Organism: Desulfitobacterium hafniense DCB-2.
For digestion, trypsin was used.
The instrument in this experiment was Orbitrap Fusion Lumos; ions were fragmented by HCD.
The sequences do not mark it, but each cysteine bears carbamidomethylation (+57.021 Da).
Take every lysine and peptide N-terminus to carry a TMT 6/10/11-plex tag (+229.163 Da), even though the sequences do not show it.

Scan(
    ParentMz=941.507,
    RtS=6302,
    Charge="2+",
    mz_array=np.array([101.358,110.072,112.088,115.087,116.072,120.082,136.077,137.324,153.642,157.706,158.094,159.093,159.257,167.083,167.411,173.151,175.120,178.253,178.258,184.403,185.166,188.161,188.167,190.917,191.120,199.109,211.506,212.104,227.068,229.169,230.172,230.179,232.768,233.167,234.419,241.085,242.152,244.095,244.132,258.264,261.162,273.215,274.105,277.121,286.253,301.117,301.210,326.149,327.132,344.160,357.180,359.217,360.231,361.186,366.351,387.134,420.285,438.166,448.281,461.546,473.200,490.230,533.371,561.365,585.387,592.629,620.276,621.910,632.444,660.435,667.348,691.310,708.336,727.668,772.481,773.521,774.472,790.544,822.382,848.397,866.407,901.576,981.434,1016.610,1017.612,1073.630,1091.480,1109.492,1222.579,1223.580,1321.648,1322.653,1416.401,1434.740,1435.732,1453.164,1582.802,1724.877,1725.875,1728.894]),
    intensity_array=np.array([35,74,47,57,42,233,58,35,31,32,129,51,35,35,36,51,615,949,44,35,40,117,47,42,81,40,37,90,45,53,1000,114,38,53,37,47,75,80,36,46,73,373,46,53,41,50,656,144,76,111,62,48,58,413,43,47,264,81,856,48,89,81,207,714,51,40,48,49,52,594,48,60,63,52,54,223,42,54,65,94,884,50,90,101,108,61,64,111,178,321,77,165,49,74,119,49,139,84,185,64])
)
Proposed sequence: AFLVLQDGTAFEGER, probability 99%
Mods: only the fixed ones
Monoisotopic mass: 1880.9835 Da
Explained intensity: 67%
Backbone bonds with an ion: 12 of 14
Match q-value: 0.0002
From protein: Carbamoyl phosphate synthase small chain (carA, B8FT11)
Protein positions: 2-16
Neutral mass: 1880.999 Da
Peak identities: 175.120 is y1+; 361.186 is y3+; 490.230 is y4+; 708.336 is y6+; 866.407 is y8+; 981.434 is y9+; 1109.492 is y10+; 1222.579 is y11+; 1321.648 is y12+; 1434.740 is y13+; 301.210 is b1+; 448.281 is b2+; 561.365 is b3+; 660.435 is b4+; 773.521 is b5+; 901.576 is b6+; 1016.610 is b7+; 1073.630 is b8+; 158.094 is y1-NH3+; 344.160 is y3-NH3+; 473.200 is y4-NH3+; 620.276 is y5-NH3+; 691.310 is y6-NH3+; 848.397 is y8-H2O+; 1091.480 is y10-H2O+; 273.215 is a1+; 420.285 is a2+; 533.371 is a3+; 233.167 is int(FL-CO); 242.152 is int(LQ); 244.095 is int(QD); 261.162 is int(FL); 274.105 is int(DGT); 277.121 is int(FE); 301.117 is int(QDG); 357.180 is int(LQD); 360.231 is int(FLV); 112.088 is R-NH3 immonium; 120.082 is F immonium; 230.172 is cleaved tag; 1017.612 is b7+ 13C; 1435.732 is y13+ 13C